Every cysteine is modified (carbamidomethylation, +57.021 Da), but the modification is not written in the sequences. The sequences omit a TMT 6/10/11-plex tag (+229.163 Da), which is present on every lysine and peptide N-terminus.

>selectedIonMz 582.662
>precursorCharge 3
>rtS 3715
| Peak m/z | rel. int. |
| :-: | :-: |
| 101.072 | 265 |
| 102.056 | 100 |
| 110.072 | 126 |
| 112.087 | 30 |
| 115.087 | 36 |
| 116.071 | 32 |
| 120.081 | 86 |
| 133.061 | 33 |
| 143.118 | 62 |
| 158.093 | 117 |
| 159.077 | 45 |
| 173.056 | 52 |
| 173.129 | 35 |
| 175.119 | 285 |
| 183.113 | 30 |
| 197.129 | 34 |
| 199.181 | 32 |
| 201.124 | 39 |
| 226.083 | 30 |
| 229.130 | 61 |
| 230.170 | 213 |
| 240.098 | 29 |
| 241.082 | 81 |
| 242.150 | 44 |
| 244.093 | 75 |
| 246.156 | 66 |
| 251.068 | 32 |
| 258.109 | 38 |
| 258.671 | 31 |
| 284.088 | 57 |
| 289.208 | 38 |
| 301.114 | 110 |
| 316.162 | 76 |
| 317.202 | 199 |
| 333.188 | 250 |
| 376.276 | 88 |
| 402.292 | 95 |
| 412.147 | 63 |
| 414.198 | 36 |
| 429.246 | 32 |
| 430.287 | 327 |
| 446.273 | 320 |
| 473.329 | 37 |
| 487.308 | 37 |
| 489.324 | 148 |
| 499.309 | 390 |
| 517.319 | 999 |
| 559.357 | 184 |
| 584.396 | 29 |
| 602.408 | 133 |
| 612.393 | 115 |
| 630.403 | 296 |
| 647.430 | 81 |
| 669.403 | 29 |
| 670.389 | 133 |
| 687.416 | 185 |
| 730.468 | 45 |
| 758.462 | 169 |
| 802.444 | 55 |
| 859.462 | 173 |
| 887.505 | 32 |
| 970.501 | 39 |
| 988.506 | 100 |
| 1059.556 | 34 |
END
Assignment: SLSLQEGDQLLSAR
Confidence: 0.99
Calculated mass: 1744.9522 Da
Bonds covered: 13 of 13
Organism: Mus musculus
Order not shown by the fragments: none
Ion assignments: 101.072 imm Q, 102.056 imm E, 112.087 imm R-NH3, 158.093 y1-NH3, 159.077 SA internal, 173.056 GD internal, 173.129 LS-CO internal, 175.119 y1, 183.113 LS-H2O internal, 201.124 LS internal, 229.130 y2-NH3, 230.170 cleaved tag, 240.098 QE-H2O internal, 242.150 LQ internal, 244.093 DQ internal, 246.156 y2, 258.109 QE internal, 289.208 a1, 301.114 GDQ internal, 316.162 y3-NH3, 317.202 b1, 333.188 y3, 402.292 a2, 414.198 GDQL internal, 429.246 y4-NH3, 430.287 b2, 446.273 y4, 489.324 a3, 499.309 b3-H2O, 517.319 b3, 559.357 y5, 602.408 a4, 612.393 b4-H2O, 630.403 b4, 669.403 y6-H2O, 670.389 y6-NH3, 687.416 y6, 730.468 a5, 758.462 b5, 802.444 y7, 859.462 y8, 887.505 b6, 970.501 y9-H2O, 988.506 y9, 1059.556 b8

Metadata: Organism(s): Mus musculus. The sample: material: skeletal muscle. Protein cleavage by trypsin. Which instrument? Q Exactive HF.